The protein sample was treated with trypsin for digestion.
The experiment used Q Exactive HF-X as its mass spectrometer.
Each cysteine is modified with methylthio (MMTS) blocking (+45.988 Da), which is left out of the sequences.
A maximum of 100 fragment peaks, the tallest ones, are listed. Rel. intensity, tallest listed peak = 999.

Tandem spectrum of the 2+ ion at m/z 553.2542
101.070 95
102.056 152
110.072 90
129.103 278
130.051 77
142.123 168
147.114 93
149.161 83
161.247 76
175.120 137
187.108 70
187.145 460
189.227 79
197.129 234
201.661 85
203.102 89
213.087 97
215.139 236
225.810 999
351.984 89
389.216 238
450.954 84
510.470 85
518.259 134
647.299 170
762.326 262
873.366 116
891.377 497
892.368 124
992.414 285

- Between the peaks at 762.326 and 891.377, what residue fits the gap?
  The observed gap, 129.051, agrees with the residue mass of glutamate (E), 129.043.

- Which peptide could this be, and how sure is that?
  LTEDEEGNAK (almost certain, 99%)

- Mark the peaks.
  y8 = 891.377, a2 = 187.145, y9 = 992.414, y1-H2O = 129.103, y7 = 762.326, y4 = 389.216, b2 = 215.139, b2-H2O = 197.129, y6 = 647.299, E immonium = 102.056, y5 = 518.259, y8-H2O = 873.366, y1 = 147.114

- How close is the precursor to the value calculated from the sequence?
  By calculation the m/z is 553.2540, which means an error of +0.3 ppm.

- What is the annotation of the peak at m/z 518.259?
  The signal at m/z 518.259 corresponds to y5, namely the last 5 residues (EGNAK), charge 1+.

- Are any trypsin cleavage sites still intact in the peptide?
  No site was missed.